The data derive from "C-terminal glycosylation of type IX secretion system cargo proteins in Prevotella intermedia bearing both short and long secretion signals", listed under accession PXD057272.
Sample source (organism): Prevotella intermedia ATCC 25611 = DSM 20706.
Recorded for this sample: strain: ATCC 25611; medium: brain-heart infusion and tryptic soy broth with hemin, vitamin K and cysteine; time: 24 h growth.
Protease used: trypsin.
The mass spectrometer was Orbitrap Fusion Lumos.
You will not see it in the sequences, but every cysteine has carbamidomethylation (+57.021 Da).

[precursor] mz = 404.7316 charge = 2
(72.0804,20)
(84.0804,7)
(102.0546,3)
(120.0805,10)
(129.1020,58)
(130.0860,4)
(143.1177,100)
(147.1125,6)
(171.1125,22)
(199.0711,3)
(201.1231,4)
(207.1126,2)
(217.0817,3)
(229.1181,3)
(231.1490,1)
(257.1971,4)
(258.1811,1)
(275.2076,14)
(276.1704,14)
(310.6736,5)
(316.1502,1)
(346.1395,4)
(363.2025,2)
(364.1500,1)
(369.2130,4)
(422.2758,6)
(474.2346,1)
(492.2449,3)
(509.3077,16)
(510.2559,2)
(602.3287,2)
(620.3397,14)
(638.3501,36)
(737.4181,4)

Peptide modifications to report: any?
The answer is no.

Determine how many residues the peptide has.
7 residues.

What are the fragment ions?
* 147.1125 = y1 +K
* 275.2076 = y2 +K
* 422.2758 = y3 +F
* 509.3077 = y4 +S
* 638.3501 = y5 +E
* 737.4181 = y6 +V
* 369.2130 = y6²⁺
* 171.1125 = b2 +AV
* 129.1020 = y1-H2O
* 130.0860 = y1-NH3
* 257.1971 = y2-H2O
* 258.1811 = y2-NH3
* 620.3397 = y5-H2O
* 310.6736 = y5-H2O²⁺
* 143.1177 = a2
* 199.0711 = int ES-H2O
* 201.1231 = int VE-CO
* 217.0817 = int ES
* 229.1181 = int VE
* 276.1704 = int FK
* 316.1502 = int VES
* 346.1395 = int ESF-H2O
* 363.2025 = int SFK
* 364.1500 = int ESF
* 492.2449 = int ESFK
* 72.0804 = V immonium
* 84.0804 = K-NH3 immonium
* 102.0546 = E immonium
* 120.0805 = F immonium

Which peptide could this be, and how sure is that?
AVESFKK
Certainty: high, 99%

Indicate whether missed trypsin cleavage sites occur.
1 found, after K6.